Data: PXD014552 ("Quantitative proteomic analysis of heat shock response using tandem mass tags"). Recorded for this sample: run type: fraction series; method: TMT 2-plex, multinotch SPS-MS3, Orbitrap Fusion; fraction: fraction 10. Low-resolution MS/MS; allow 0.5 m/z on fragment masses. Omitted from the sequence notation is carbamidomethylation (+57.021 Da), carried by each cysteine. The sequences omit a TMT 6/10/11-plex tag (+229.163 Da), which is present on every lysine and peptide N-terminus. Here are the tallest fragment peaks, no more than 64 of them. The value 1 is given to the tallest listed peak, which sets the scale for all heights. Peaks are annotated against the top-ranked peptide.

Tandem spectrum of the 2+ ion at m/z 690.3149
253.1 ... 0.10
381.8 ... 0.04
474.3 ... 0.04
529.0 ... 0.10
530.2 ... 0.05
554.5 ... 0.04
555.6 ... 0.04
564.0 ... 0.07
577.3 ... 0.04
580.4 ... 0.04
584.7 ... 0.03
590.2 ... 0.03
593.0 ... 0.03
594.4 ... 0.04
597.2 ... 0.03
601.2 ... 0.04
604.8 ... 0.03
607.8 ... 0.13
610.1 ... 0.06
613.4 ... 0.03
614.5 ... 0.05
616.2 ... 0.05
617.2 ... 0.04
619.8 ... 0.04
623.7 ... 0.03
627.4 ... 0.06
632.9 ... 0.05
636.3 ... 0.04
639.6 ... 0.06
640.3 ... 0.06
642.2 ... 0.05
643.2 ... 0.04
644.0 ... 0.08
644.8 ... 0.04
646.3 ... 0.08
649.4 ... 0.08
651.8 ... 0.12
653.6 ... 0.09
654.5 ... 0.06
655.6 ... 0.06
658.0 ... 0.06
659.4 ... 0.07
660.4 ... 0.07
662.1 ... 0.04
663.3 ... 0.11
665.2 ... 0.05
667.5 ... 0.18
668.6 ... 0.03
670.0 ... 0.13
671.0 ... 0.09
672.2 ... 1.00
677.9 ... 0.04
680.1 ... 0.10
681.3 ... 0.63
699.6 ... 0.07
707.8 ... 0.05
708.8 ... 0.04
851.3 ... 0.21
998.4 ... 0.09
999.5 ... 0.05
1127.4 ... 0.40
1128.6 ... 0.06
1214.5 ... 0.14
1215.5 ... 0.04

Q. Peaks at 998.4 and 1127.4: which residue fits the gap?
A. The difference is 129.0, which corresponds to glutamate (E), residue mass 129.0.

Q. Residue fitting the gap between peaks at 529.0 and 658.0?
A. Gap 129.0: glutamate (E), residue mass 129.0.

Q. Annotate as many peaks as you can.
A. 253.1 y2, 529.0 y4, 530.2 y4+i, 658.0 y5, 681.3 parent-H2O²⁺, 851.3 b5, 998.4 b6, 999.5 b6+i, 1127.4 b7, 1128.6 b7+i, 1214.5 b8, 1215.5 b8+i

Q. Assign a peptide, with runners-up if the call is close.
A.
* YIDTEFESM[+15.9949] (very strong, 98%)

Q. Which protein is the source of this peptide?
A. Sphingoid long chain base kinase 4 (LCB4, Q12246), residues 616 to 624.

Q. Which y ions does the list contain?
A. y2, y4 and y5.

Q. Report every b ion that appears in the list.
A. b5, b6, b7 and b8.

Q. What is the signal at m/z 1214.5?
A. m/z 1214.5, ion b8, the first 8 residues (YIDTEFES), charge 1+.